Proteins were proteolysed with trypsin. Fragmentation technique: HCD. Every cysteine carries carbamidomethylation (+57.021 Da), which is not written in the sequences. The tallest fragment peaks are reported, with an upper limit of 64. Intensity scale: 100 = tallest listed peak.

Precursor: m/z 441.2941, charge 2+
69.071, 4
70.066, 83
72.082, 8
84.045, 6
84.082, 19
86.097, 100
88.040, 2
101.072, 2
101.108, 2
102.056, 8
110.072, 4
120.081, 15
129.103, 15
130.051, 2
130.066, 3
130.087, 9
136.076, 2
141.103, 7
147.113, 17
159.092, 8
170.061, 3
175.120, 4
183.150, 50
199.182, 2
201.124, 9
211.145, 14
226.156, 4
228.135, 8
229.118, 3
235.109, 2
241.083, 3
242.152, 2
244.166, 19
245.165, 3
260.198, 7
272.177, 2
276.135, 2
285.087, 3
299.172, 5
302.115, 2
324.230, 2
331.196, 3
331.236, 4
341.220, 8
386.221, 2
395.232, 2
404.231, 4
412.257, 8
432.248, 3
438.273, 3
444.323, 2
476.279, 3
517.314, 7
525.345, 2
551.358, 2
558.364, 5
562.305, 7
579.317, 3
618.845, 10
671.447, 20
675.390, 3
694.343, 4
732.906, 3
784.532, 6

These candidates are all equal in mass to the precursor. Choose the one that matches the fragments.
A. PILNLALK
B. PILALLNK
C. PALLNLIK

Option A: PILNLALK. In terms of matched b and y ions, the counts are 11 for A, 7 for B and 4 for C.

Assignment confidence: high, 99%
Explained peaks: Imm-L/I at 86.10, Imm-P at 70.07, a2 at 183.15, y6 at 671.45, Imm-K-NH3 at 84.08, y1 at 147.11, y1-H2O at 129.10, b2 at 211.15, y1-NH3 at 130.09, int(LNLA) at 412.26, int(ILN) at 341.22, int(LN) at 228.14, y2 at 260.20, y7 at 784.53, int(NLA) at 299.17, y5 at 558.36, y3 at 331.24, b4 at 438.27, b5 at 551.36, b3 at 324.23, Imm-K at 101.11, y4 at 444.32